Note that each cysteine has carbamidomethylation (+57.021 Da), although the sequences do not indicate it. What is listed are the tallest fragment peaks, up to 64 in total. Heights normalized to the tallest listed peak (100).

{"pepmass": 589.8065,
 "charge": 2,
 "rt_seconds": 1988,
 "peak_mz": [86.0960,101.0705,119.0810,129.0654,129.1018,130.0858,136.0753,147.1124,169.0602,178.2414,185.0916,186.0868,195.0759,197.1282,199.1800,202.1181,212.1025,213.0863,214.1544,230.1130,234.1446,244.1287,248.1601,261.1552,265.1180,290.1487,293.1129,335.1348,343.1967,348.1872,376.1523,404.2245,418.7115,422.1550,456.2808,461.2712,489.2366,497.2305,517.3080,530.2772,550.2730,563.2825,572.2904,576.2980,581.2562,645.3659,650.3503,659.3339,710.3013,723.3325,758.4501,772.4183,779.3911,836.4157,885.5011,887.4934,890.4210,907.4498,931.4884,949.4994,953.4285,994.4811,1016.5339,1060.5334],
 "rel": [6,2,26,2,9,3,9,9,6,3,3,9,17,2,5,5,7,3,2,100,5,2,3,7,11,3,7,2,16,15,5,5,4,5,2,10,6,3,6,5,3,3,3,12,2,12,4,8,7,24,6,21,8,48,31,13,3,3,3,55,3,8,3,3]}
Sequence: TQILM(ox)DLSNK [99%]
Error: -2.4 ppm
Matched intensity: 66%
Backbone bonds with an ion: 8 of 9
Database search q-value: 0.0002
Precursor neutral mass: 1177.598 Da
Matched peaks: y1 = 147.1124; y2 = 261.1552; y3 = 348.1872; y4 = 461.2712; y5 = 576.2980; y6 = 723.3325; y7 = 836.4157; y7++ = 418.7115; y8 = 949.4994; b2 = 230.1130; b3 = 343.1967; b4 = 456.2808; y1-H2O = 129.1018; y1-NH3 = 130.0858; y2-NH3 = 244.1287; y6-CH4SO = 659.3339; y7-CH4SO = 772.4183; y8-CH4SO = 885.5011; y8-H2O = 931.4884; y9-NH3 = 1060.5334; y9-H2O++ = 530.2772; b2-H2O = 212.1025; b2-NH3 = 213.0863; a2 = 202.1181; int(LM(ox)D) = 376.1523; int(ILM(ox)D) = 489.2366; imm(L/I) = 86.0960; imm(Q) = 101.0705
Looks chimeric with: YEELQITAGR (2+, m/z 590.30): b2 = 293.1129; y4 = 404.2245; b3 = 422.1550; y5 = 517.3080; y6 = 645.3659; y7 = 758.4501; y8 = 887.4934; y9 = 1016.5339

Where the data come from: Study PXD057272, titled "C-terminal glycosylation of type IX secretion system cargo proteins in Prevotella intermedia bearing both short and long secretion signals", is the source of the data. Origin (species): Prevotella intermedia ATCC 25611 = DSM 20706. Sample conditions: strain: ATCC 25611; medium: brain-heart infusion and tryptic soy broth with hemin, vitamin K and cysteine; time: 24 h growth. Proteolysis was carried out with trypsin. Acquisition details: instrument Orbitrap Fusion Lumos, fragmentation HCD.